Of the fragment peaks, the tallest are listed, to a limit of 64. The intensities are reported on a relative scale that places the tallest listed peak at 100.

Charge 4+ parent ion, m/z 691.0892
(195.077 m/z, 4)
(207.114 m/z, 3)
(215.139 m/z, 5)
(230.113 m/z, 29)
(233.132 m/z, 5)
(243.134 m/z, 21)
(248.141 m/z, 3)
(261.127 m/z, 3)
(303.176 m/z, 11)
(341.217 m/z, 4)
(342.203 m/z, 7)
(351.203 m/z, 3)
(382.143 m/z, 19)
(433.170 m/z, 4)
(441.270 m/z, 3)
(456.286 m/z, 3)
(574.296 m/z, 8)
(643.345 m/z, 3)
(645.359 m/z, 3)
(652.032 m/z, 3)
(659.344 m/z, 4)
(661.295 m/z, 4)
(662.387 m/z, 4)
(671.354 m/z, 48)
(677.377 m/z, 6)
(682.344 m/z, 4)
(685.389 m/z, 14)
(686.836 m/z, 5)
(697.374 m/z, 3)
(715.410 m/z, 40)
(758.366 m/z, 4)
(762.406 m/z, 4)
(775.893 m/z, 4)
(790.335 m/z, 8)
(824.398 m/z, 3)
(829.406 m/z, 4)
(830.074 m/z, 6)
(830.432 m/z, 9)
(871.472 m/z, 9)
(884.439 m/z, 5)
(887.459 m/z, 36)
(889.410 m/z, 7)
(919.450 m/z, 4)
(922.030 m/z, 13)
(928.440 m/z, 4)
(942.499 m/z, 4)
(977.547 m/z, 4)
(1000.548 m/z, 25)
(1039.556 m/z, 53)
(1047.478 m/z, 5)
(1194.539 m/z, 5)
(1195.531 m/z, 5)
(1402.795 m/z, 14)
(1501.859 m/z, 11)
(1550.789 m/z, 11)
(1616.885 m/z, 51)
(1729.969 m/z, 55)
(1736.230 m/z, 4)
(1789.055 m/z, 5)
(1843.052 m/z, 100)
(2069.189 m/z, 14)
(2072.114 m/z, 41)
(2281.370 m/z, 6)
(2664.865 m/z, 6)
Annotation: 303.176: y2 | 661.295: y5 | 790.335: y6 | 889.410: y7 | 1047.478: y9 | 1194.539: y10 | 829.406: y22³⁺ | 1550.789: b14-NH3 | 775.893: b14-NH3²⁺ | 928.440: b17-NH3²⁺ | 248.141: a2 | 686.836: p-NH3⁴⁺
Top hit: QFTINVGRDGTIHQFSAVEQDDQR
Match probability: 0.90
Modified residues: none
Order taken from the database: Q1-F2, T3-Q14, S16-A17, Q20-D22, Q23-R24
Probable second peptide in the scan: TQLIDVIADKAELSKTQAK (3+), giving 230.113: b2 | 456.286: b4 | 662.387: y6 | 1402.795: y13 | 1501.859: y14 | 1616.885: y15 | 1729.969: y16 | 1843.052: y17

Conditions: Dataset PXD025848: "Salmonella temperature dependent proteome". Species of origin: Salmonella enterica subsp. enterica serovar Typhimurium str. 14028S. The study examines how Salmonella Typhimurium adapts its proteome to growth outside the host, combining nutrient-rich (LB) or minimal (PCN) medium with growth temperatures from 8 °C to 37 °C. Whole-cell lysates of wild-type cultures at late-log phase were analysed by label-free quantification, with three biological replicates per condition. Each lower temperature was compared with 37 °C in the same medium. Sample conditions: strain: 14028s (NCTC 12023); genotype: wild type; material: whole cell lysate; treatment: growth temperature 20 °C; medium: LB medium. Proteolytic enzyme: trypsin. Spectrometer: Q Exactive.